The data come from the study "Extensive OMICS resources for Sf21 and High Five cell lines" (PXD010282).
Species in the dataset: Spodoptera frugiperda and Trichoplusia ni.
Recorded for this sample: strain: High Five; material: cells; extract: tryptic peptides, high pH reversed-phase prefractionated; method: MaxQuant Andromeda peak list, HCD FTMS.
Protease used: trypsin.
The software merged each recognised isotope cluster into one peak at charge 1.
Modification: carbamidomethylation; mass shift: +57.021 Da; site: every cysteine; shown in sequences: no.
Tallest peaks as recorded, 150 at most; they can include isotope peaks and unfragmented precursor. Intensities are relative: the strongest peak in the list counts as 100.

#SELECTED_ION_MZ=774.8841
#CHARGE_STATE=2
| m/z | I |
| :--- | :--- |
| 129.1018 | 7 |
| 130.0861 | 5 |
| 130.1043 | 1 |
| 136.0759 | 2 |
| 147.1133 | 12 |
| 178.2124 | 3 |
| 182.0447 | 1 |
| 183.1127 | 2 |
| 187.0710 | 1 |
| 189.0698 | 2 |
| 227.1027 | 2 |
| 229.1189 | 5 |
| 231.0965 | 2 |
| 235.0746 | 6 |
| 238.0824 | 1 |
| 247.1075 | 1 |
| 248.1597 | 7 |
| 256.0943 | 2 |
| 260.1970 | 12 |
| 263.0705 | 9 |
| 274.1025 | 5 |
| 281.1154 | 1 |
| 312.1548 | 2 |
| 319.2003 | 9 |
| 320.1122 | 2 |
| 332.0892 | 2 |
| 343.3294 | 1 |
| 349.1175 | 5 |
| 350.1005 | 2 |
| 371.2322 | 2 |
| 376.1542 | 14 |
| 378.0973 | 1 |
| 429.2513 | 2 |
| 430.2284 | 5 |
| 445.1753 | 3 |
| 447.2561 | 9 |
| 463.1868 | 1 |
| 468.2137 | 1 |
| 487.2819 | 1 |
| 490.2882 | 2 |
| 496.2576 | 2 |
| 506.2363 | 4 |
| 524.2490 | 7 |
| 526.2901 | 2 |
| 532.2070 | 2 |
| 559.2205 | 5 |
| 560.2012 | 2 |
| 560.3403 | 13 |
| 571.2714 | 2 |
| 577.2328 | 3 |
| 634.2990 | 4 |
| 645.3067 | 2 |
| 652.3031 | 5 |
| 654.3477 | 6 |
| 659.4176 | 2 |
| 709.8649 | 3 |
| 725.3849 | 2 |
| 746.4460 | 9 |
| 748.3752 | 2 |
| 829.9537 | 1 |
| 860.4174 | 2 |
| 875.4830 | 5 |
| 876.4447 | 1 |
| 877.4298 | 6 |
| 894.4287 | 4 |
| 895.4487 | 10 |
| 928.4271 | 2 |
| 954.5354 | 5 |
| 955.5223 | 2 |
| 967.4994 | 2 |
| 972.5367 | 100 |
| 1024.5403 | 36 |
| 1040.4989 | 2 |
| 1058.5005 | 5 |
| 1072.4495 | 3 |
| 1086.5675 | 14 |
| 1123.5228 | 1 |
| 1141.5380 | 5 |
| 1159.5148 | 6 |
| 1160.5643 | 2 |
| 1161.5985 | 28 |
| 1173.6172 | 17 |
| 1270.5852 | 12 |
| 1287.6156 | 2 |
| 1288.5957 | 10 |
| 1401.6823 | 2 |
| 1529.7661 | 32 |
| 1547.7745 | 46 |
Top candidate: LDM[+15.9949]SNPESVLQATK
Certainty: 0.99
Calculated mass: 1547.7501 Da; Precursor mass error: +2.3 ppm; Bonds covered: 12 of 13; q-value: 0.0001; Organism: Trichoplusia ni; Observed mass: 1547.754 Da
Ions assigned: 129.1018 y1-18, 130.0861 y1-17, 130.1043 y1-18+i, 147.1133 y1, 227.1027 int PE, 229.1189 b2, 235.0746 int M[+15.9949]S, 248.1597 y2, 263.0705 int DM[+15.9949], 312.1548 b3-64, 319.2003 y3, 332.0892 int DM[+15.9949]S-18, 349.1175 int M[+15.9949]SN, 350.1005 int DM[+15.9949]S, 376.1542 b3, 429.2513 y4-18, 430.2284 y4-17, 445.1753 b4-18, 447.2561 y4, 463.1868 b4, 526.2901 int PESVL, 559.2205 b5-18, 560.2012 b5-17, 560.3403 y5, 577.2328 b5, 652.3031 y12-17^2, 654.3477 int PESVLQ, 659.4176 y6, 746.4460 y7, 875.4830 y8, 954.5354 y9-18, 955.5223 y9-17, 972.5367 y9, 1086.5675 y10, 1173.6172 y11